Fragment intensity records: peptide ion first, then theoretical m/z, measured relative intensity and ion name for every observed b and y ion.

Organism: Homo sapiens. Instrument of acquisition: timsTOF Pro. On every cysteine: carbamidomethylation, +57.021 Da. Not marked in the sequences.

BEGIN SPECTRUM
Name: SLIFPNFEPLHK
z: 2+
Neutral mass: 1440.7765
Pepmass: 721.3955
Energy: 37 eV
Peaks
• 314.207 | 30 <b3+>
• 461.276 | 3 <b4+>
• 494.309 | 68 <y4+>
• 558.329 | 39 <b5+>
• 623.351 | 16 <y5+>
• 770.420 | 27 <y6+>
• 819.440 | 21 <b7+>
• 884.462 | 54 <y7+>
• 981.515 | 100 <y8+>
• 1128.584 | 8 <y9+>
• 1241.668 | 24 <y10+>
END SPECTRUM

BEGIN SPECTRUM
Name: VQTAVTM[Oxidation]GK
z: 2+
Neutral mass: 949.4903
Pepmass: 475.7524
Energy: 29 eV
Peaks
• 204.134 | 67 <y2+>
• 228.134 | 84 <b2+>
• 351.170 | 74 <y3+>
• 452.217 | 79 <y4+>
• 551.286 | 28 <y5+>
• 622.323 | 67 <y6+>
• 723.371 | 100 <y7+>
• 851.429 | 42 <y8+>
END SPECTRUM

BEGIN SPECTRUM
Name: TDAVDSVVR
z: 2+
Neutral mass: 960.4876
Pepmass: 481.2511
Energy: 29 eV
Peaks
• 217.082 | 59 <b2+>
• 288.119 | 31 <b3+>
• 460.288 | 27 <y4+>
• 575.315 | 100 <y5+>
• 674.383 | 42 <y6+>
• 745.420 | 36 <y7+>
• 787.383 | 28 <b8+>
• 860.447 | 57 <y8+>
END SPECTRUM